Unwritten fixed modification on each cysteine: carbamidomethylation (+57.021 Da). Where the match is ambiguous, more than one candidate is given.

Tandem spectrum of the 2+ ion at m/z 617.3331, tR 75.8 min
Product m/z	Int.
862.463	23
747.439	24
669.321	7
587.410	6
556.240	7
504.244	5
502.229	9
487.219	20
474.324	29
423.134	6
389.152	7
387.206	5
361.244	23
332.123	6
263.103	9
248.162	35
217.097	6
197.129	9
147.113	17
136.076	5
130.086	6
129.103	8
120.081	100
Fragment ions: 147.113 -> y1 +K, 248.162 -> y2 +T, 361.244 -> y3 +I, 474.324 -> y4 +L, 587.410 -> y5 +I, 747.439 -> y6 +C, 862.463 -> y7 +D, 487.219 -> b4, 129.103 -> y1-H2O, 130.086 -> y1-NH3, 197.129 -> a2, 263.103 -> int FD, 387.206 -> int CIL, 423.134 -> int FDC, 502.229 -> int DCIL, 120.081 -> immonium F
Likeliest peptide: (pyro)-QLFDCILITK (secure, 99%)
Chemical formula: C57H92N12O16S; Precursor mass error: +3.4 ppm; Intensity explained: 89%; Cleavages seen: 7 of 9; Protein match: RbsB-2, ribose ABC transporter, periplasmic D-ribose-binding protein (rbsB-2, Q578Y0); Location: 292-301; Measured neutral mass: 1232.652 Da

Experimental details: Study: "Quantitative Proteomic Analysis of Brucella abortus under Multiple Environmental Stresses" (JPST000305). The sample was prepared from Brucella abortus. Experimental condition: strain: 104-M; material: cells. The sample was digested using trypsin. Spectra from Q Exactive.